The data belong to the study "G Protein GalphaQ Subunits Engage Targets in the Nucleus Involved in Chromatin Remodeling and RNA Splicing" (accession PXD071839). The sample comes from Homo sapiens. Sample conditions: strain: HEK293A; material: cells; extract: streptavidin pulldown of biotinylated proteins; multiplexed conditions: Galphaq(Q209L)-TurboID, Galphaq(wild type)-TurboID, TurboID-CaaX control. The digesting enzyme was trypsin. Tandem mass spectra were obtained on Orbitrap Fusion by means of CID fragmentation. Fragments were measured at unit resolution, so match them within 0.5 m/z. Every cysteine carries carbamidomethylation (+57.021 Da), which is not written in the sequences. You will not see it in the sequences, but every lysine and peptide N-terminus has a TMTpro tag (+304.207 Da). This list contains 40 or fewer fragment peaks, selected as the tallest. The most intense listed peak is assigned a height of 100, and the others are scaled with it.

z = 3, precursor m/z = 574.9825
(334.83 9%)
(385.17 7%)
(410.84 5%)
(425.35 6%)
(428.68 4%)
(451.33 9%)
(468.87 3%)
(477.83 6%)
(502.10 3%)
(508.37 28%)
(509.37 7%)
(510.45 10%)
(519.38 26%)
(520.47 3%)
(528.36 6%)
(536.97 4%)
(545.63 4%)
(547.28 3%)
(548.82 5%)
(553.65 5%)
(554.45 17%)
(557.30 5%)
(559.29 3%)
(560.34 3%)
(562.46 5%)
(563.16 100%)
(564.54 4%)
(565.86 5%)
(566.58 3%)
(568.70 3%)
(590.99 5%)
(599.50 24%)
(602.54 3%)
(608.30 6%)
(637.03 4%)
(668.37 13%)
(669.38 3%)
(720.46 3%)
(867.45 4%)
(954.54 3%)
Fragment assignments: 451.33 y1 +K, 508.37 y2 +G, 668.37 y3 +C, 334.83 y3^2+, 602.54 y8^2+, 720.46 b4, 867.45 b5 +F, 954.54 b6 +S, 477.83 b6^2+, 528.36 b7^2+ +T, 608.30 b8^2+ +C, 519.38 b7-18^2+, 599.50 b8-18^2+, 509.37 y2 M+1, 669.38 y3 M+1
Proposed peptide: QSLSFSTCGK
Conf.: 0.99
Alternatives: n/a
Calculated mass: 1721.9268 Da | Intensity explained: 41% | Bonds covered: 7 of 9 | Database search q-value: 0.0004 | Protein: Elongator complex protein 1 (ELP1, O95163) | Protein positions: 334-343 | Protein's organism: Homo sapiens | Order not shown by the fragments: Q1-S2, L3-S4